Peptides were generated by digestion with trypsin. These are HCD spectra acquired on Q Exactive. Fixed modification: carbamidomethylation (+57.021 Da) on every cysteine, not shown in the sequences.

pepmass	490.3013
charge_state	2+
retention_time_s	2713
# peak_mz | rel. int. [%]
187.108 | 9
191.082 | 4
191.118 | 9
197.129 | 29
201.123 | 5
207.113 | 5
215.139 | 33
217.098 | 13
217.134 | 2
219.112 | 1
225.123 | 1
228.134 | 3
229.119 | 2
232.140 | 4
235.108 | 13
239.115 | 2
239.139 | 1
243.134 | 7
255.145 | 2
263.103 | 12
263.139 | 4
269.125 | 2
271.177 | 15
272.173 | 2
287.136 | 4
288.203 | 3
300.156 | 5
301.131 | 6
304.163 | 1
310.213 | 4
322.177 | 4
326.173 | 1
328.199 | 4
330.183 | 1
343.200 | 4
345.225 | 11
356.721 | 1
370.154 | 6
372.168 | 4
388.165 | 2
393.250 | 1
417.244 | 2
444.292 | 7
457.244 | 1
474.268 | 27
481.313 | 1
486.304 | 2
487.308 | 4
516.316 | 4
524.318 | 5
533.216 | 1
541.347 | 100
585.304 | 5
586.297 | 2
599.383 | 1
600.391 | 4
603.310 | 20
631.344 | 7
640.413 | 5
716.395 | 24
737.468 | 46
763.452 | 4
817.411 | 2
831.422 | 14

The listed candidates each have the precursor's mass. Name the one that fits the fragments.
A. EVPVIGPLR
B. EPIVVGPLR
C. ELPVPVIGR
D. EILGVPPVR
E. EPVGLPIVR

ELPVPVIGR, listed as C. Count the b and y ions that match: 3 for A, 4 for B, 8 for C, 2 for D and 1 for E.

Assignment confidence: 0.99
Fragment annotation:
197.13: PV internal
215.14: a2
225.12: b2-H2O
232.14: y2
243.13: b2
271.18: y5^2
310.21: LPV internal
322.18: b3-H2O
328.20: y3-NH3
345.23: y3
393.25: PVPV internal
444.29: y4
524.32: y5-NH3
541.35: y5
640.41: y6
737.47: y7